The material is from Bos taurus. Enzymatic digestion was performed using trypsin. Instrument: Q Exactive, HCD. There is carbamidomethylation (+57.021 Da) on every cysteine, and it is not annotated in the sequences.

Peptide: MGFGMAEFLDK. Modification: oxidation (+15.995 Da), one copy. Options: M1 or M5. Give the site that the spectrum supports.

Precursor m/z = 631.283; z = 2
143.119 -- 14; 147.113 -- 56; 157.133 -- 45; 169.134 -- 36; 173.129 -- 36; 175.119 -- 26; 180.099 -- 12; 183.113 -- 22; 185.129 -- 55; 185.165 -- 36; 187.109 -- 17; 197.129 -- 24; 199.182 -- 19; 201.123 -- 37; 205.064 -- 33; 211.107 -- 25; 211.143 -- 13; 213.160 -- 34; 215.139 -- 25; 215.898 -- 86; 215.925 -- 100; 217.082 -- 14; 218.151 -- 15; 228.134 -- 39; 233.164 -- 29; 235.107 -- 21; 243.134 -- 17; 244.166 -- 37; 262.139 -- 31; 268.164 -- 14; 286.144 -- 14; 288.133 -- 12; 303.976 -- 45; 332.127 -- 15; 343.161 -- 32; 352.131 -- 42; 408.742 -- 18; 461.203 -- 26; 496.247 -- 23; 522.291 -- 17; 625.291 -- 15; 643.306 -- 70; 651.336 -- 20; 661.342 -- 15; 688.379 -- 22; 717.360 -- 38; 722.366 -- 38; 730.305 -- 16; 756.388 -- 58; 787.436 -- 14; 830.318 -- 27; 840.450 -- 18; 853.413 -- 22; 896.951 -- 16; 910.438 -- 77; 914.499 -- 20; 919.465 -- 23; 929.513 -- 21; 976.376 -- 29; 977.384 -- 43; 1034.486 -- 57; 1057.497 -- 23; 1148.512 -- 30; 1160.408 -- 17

There is a fit between b2 at 205.064, b3 at 352.131 and y8 at 910.438 and M1, and none between b2 at 205.064, b3 at 352.131 and y8 at 910.438 and M5. So it is M1: M(ox)GFGMAEFLDK.

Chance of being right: 99%
Interpreted peaks: y1 +K at 147.113; y2 +D at 262.139; y4 +FL at 522.291; y5 +E at 651.336; y6 +A at 722.366; y7 +M at 853.413; y8 +G at 910.438; y9 +F at 1057.497; b2 +M(ox)G at 205.064; b3 +F at 352.131; b3-CH4SO at 288.133